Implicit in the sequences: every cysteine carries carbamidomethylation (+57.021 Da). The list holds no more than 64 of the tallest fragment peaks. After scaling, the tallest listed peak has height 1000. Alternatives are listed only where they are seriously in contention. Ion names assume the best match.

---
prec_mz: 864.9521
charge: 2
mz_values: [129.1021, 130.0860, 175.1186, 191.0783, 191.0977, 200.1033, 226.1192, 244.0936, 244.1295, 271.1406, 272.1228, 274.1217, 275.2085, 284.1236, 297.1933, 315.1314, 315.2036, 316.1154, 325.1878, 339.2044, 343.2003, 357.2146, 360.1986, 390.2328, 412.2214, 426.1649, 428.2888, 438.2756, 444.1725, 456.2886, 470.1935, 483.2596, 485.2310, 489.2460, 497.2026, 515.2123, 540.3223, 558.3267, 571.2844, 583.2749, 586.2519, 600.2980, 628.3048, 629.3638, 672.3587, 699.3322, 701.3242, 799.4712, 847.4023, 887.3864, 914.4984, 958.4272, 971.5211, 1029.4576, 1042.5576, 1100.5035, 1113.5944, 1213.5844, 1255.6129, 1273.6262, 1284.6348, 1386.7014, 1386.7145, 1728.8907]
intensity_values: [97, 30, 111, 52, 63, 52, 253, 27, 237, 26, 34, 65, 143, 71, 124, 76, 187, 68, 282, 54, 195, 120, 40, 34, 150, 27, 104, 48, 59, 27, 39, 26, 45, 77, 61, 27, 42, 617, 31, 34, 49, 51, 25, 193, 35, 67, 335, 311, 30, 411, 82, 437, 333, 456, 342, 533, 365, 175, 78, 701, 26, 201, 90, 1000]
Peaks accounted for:
- 1273.6262: y_13
- 558.3267: y_5
- 1113.5944: y_12
- 1042.5576: y_11
- 971.5211: y_10
- 799.4712: y_8
- 325.1878: b_4-H2O
- 226.1192: b_3-H2O
- 244.1295: b_3
- 1386.7014: y_14
- 343.2003: b_4
- 629.3638: y_6
- 315.2036: a_4
- 412.2214: PADK internal
- 275.2085: y_2
- 357.2146: GSVI internal
- 428.2888: a_5
- 129.1021: a_2
- 914.4984: y_9
- 1255.6129: y_13-H2O
- 315.1314: AAGD internal
- 284.1236: PAD internal
- 274.1217: IC internal
- 339.2044: GLAP internal
- 200.1033: AAG internal
- 438.2756: b_5-H2O
- 390.2328: y_3
- 130.0860: y_1-NH3
- 244.0936: AGD internal
- 456.2886: b_5
- 628.3048: y_13-H2O++
Proposed sequence: VGSVICAAGDGLAPADKK
Conf.: 0.99
Elemental formula: C73H125N21O25S
Calculated mass: 1727.8876 Da
Precursor mass error: +1.2 ppm
Organism: Streptomyces rimosus

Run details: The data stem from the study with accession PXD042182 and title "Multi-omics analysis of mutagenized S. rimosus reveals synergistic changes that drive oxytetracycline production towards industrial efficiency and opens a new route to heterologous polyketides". Sample species: Streptomyces rimosus subsp. rimosus. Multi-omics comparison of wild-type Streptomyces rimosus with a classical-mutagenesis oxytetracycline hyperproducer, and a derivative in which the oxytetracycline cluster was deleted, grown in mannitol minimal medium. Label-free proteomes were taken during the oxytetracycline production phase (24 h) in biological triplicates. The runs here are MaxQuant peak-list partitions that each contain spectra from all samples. Experimental condition: material: cells. The digest was prepared with trypsin. Data were collected on Q Exactive HF. These are deconvoluted peaks, so an ion of higher charge, the precursor included, can appear at its 1+ m/z.